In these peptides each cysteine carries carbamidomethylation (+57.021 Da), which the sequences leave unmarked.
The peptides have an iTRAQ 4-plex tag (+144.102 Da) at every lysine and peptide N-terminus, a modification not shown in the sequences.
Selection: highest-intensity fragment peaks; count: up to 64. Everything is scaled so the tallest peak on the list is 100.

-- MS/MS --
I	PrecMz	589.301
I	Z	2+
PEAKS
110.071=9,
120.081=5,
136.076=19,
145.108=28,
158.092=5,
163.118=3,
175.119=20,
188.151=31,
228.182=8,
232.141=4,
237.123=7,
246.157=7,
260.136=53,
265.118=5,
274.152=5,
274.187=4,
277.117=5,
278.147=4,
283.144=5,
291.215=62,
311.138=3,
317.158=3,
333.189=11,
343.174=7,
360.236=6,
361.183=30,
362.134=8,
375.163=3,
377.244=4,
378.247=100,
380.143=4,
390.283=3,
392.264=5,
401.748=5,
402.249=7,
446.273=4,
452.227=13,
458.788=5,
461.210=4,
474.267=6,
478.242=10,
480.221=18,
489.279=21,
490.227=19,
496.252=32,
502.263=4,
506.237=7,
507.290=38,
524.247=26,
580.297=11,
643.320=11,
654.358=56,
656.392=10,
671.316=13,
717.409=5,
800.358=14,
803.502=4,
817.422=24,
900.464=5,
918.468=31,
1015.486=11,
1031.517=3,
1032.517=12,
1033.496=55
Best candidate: DTYFESK [firm]
Monoisotopic mass: 1176.5906 Da | Backbone bonds with an ion: 6 of 6 | Source protein: Fibrous sheath-interacting protein 2 (Fsip2, A2ARZ3) | Residues: 1034-1040 | Taxon: Mus musculus | Neutral mass: 1176.587 Da | Stretches of unproven order: none
Annotation:
120.081 imm F
136.076 imm Y
145.108 intact tag
232.141 a1
237.123 internal TY-CO
260.136 b1
265.118 internal TY
274.187 y1-NH3
277.117 internal FE
283.144 internal YF-CO
291.215 y1
311.138 internal YF
333.189 a2
343.174 b2-H2O
360.236 y2-H2O
361.183 b2
378.247 y2
489.279 y3-H2O
496.252 a3
506.237 b3-H2O
507.290 y3
524.247 b3
580.297 parent-H2O++
643.320 a4
654.358 y4
671.316 b4
800.358 b5
817.422 y5
900.464 y6-H2O
918.468 y6

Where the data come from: The sample analysed here came from Mus musculus. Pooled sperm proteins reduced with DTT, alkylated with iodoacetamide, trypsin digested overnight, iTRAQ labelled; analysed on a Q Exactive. The digest was prepared with trypsin. Data were collected on Q Exactive.